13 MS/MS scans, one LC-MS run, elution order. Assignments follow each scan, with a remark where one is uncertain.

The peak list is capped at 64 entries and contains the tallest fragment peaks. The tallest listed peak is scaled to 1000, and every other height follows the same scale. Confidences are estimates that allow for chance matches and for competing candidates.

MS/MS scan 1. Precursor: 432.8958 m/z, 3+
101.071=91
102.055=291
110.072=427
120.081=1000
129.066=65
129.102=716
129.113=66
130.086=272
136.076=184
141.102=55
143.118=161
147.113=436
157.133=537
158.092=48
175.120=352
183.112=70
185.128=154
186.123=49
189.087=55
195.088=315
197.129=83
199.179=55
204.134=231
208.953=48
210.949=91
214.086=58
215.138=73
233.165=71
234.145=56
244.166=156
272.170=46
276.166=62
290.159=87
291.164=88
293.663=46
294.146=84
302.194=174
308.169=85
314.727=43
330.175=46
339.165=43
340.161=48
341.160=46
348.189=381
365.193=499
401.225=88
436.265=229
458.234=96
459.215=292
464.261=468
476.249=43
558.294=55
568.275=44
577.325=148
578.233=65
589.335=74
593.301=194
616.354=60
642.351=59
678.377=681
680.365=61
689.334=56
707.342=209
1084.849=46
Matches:
1. HGIGVENLQGSGK at M+1 | confident, 99%
Molecular formula: C54H90N18O19
Protein's organism: Phaeodactylum tricornutum
Annotated peaks: imm. Q 101.071; imm. E 102.055; imm. H 110.072; y1-H2O 129.102; y1-NH3 130.086; y1 147.113; y2-H2O 186.123; b2 195.088; y2 204.134; b3-H2O 290.159; y3 291.164; b3 308.169; y4-H2O 330.175; y4 348.189; b4 365.193; a5 436.265; y5-H2O 458.234; y5-NH3 459.215; b5 464.261; y5 476.249; y6 589.335; b6 593.301; b7-H2O 689.334; b7 707.342

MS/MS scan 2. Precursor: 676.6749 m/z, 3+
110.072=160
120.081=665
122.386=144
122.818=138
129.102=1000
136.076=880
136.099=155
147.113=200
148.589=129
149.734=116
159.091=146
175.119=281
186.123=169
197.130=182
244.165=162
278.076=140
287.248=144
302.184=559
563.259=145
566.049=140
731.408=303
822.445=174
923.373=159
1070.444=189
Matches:
1. KTYGDQDDFLLGASSGKPK at M+1 | fairly confident, 90%
Molecular formula: C89H139N23O31
Protein's organism: Phaeodactylum tricornutum
Annotated peaks: imm. F 120.081; y1-H2O 129.102; imm. Y 136.076; y1 147.113; y2 244.165; y8 731.408; b8 923.373; b9 1070.444

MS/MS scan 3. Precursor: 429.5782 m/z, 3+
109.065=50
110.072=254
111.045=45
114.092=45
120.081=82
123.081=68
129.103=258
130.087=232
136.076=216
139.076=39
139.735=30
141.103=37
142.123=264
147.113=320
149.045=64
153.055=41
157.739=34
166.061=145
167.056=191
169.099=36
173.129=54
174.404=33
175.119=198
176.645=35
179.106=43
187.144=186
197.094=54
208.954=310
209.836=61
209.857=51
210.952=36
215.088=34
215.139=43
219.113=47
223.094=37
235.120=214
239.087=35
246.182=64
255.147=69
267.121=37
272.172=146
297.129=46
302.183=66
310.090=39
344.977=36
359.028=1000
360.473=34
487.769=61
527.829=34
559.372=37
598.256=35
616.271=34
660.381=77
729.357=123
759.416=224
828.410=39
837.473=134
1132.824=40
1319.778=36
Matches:
1. ITPHYDSLLVK at M+1 | confident, 99%
Molecular formula: C60H96N14O17
Protein's organism: Phaeodactylum tricornutum
Annotated peaks: imm. H 110.072; y1-H2O 129.103; y1-NH3 130.087; imm. Y 136.076; y1 147.113; a2 187.144; b2 215.139; y2 246.182; y8++ 487.769; y7 837.473

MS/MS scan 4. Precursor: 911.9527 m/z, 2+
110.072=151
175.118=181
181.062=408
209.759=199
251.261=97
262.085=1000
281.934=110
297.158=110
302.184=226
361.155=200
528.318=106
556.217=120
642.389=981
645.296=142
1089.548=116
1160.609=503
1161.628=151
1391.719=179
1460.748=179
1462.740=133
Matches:
1. NM(ox)VATQAAFNDGPTVLR at M+2 | fairly confident, 90%
Molecular formula: C77H125N23O26S
Protein's organism: Phaeodactylum tricornutum
Annotated peaks: y1 175.118; b2 262.085; b3-CH4SO 297.158; b3 361.155; y6 642.389; y10 1089.548; y11 1160.609; y14 1460.748

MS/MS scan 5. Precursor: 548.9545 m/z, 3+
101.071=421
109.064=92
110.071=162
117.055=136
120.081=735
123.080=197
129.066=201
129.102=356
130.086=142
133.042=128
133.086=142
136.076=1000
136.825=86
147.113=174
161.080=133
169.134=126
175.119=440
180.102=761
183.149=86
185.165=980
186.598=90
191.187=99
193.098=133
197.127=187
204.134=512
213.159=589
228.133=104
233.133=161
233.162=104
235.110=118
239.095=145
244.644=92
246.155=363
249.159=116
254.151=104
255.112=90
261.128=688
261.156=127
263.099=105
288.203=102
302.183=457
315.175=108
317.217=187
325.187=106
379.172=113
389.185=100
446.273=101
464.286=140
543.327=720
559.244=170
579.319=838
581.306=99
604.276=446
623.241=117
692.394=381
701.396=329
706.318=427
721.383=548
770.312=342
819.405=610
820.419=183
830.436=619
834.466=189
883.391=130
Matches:
1. M(ox)LGATNPLESAPGTIR at M+1 | confident, 99%
Molecular formula: C69H118N20O24S
Protein's organism: Phaeodactylum tricornutum
Annotated peaks: y1 175.119; b2-CH4SO 197.127; a2 233.133; b3-CH4SO 254.151; b2 261.128; y2 288.203; b4-CH4SO 325.187; b4 389.185; y4 446.273; y5 543.327; b6 604.276; y7 701.396; y8 830.436

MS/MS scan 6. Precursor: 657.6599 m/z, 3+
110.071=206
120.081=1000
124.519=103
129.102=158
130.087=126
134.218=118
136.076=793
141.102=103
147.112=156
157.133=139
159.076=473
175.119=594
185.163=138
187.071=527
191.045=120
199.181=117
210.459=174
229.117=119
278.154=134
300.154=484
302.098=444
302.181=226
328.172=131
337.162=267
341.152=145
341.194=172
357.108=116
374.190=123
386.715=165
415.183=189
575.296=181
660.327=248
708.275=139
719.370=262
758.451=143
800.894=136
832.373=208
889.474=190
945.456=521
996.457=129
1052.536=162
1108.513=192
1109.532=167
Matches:
1. DAIAPLSGHYLGDQEEVR at M+1 | fairly confident, 90%
Molecular formula: C85H132N24O30
Protein's organism: Phaeodactylum tricornutum
Annotated peaks: imm. H 110.071; imm. Y 136.076; a2 159.076; y1 175.119; b2 187.071; int EV 229.117; b3 300.154; y5 660.327; y7 832.373; y8 945.456; y9 1108.513

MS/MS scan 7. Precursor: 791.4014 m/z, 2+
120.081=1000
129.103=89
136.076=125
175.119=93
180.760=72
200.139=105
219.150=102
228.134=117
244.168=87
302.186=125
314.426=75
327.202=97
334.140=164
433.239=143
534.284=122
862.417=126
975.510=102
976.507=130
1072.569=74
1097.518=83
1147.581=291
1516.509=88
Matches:
1. ADFVTALAEQTGQTK at M+2 | fairly confident, 90%
Molecular formula: C68H110N18O25
Protein's organism: Phaeodactylum tricornutum
Annotated peaks: imm. F 120.081; y1-H2O 129.103; b3 334.140; y4 433.239; y5 534.284; y8 862.417; y9 975.510; y9 M+1 976.507; b11 1147.581

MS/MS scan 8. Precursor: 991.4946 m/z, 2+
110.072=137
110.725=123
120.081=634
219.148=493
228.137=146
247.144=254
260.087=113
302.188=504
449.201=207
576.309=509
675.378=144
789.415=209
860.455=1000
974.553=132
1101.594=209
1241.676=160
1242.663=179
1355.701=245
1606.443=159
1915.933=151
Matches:
1. FVSDINGM(ox)QIANVSNSLR at M+1 | fairly confident, 90%
Molecular formula: C83H137N25O29S
Protein's organism: Phaeodactylum tricornutum
Annotated peaks: imm. F 120.081; a2 219.148; b2 247.144; b4 449.201; y5 576.309; y6 675.378; y7 789.415; y8 860.455; y10 1101.594; y13-CH4SO 1355.701

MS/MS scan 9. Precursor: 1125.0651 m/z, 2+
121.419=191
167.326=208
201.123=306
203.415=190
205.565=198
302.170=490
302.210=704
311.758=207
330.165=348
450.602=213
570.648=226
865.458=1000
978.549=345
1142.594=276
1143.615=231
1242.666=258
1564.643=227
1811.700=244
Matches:
1. SLELEGYDVTYLPVQHATGR at M+1 | fairly confident, 90%
Molecular formula: C100H154N26O33
Protein's organism: Phaeodactylum tricornutum
Annotated peaks: b2 201.123; a3 302.170; b3 330.165; y8 865.458; y9 978.549; y11 1242.666

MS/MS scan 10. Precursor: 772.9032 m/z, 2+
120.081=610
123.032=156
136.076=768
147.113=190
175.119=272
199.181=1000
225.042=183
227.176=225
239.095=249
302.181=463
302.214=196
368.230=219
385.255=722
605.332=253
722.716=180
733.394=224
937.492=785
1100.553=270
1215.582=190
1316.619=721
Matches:
1. LLTDYGFQGYPLR at M+2 | confident, 99%
Molecular formula: C73H107N17O20
Protein's organism: Phaeodactylum tricornutum
Annotated peaks: imm. F 120.081; imm. Y 136.076; y1 175.119; a2 199.181; b2 227.176; y3-NH3 368.230; y3 385.255; y5 605.332; y6 733.394; y8 937.492; y9 1100.553; y10 1215.582; y11 1316.619

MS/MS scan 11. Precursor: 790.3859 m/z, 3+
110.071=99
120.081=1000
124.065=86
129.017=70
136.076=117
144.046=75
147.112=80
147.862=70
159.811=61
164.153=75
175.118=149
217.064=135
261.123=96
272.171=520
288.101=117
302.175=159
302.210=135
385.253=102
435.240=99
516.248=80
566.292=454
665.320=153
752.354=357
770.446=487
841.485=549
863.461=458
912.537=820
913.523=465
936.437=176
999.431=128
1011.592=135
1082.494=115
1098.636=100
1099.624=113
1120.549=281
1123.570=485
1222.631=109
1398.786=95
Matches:
1. SLEVHPSLPYVFSSSDDM(ox)TIK at M+1 | leaning, 80%
Annotated peaks: imm. H 110.071; imm. F 120.081; imm. Y 136.076; y1 147.112; a3 302.175; b5 566.292; b8 863.461; y9 999.431; y10-CH4SO 1082.494; b10 1123.570; b11 1222.631

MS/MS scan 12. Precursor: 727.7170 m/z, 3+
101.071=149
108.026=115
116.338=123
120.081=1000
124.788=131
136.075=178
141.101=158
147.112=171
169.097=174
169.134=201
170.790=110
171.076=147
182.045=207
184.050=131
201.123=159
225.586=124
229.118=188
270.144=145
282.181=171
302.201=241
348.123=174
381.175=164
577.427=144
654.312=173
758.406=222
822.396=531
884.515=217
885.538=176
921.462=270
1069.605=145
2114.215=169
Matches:
1. LDSTVVSQPAIFVASM(ox)AAVEK at M+2 | tentative, 60%
Annotated peaks: imm. Q 101.071; imm. F 120.081; y1 147.112; a2 201.123; b2 229.118; int PAI 282.181; y8-CH4SO 758.406; y8 822.396; y9 921.462

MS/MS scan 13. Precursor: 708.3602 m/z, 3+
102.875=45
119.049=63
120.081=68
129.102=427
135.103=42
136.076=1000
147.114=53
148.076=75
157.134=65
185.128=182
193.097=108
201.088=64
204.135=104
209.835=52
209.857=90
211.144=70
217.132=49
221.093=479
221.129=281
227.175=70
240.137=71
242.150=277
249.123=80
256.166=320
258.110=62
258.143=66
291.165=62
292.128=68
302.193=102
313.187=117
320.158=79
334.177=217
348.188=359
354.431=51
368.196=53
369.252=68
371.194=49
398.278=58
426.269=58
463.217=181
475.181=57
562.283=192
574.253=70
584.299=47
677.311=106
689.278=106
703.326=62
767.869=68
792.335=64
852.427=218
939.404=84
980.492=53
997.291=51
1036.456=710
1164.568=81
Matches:
1. YGLAALLQEKPFDDVN(deam)GSGK | confident, 99%
Molecular formula: C95H147N23O32
Protein's organism: Phaeodactylum tricornutum
Annotated peaks: imm. F 120.081; y1-H2O 129.102; imm. Y 136.076; y1 147.114; int LA-CO 157.134; int LA 185.128; a2 193.097; y2 204.135; b2 221.093; int LL 227.175; int LQ 242.150; int LAA 256.166; int QE 258.110; int EK 258.143; y3 291.165; int GLAA 313.187; b3 334.177; y4 348.188; int LAAL 369.252; int LQE 371.194; int ALLQ 426.269; y5 463.217; int PFDD 475.181; y6 562.283; int PFDDV 574.253; y7 677.311; int PFDDVN(deam) 689.278; y14++ 767.869; y8 792.335; y9 939.404; y19++ 980.492; y10 1036.456; y11 1164.568

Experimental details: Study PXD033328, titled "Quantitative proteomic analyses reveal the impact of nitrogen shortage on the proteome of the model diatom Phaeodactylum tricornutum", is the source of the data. Species of origin: Phaeodactylum tricornutum. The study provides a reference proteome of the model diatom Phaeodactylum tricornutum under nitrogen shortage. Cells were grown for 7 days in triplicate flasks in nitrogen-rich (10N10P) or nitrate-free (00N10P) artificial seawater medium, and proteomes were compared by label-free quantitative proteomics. 20 µg protein stacked in NuPAGE gel, in-gel trypsin digestion, tip-based strong cation exchange into 4 fractions, C18 desalting; nanoLC (Reprosil C18, 140 min gradient) on Q Exactive HF, data-dependent MS/MS. Experimental condition: strain: Pt1 CCMP2561; material: cells; time: 7 days. Digestion enzyme: trypsin. The fragmentation method was HCD, and the measurements were made on Q Exactive HF.